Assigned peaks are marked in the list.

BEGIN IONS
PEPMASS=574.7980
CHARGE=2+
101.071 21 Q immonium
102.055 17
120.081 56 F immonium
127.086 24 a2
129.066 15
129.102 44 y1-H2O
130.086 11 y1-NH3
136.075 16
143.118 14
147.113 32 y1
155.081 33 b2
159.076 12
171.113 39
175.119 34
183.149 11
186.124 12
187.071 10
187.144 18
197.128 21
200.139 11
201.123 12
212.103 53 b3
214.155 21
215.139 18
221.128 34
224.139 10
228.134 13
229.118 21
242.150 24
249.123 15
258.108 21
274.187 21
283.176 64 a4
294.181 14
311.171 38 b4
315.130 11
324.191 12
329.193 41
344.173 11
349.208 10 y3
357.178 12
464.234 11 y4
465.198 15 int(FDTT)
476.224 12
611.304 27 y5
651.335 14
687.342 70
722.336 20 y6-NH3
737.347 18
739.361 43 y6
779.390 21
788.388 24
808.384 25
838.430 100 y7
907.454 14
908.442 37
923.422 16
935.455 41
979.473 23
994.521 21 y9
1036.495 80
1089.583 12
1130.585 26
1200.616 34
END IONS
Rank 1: [+26.0157]-AGGVVQFDTTK - 0.85
Mods: an acetaldehyde adduct on the N-terminus; Precursor mass error: -5.1 ppm; Share of listed intensity explained: 38%; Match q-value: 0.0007

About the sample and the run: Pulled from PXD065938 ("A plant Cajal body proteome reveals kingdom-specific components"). Sample source (organism): Nicotiana benthamiana. The protease here was trypsin. Fragment peaks have been charge-reduced to 1+ wherever their charge could be determined.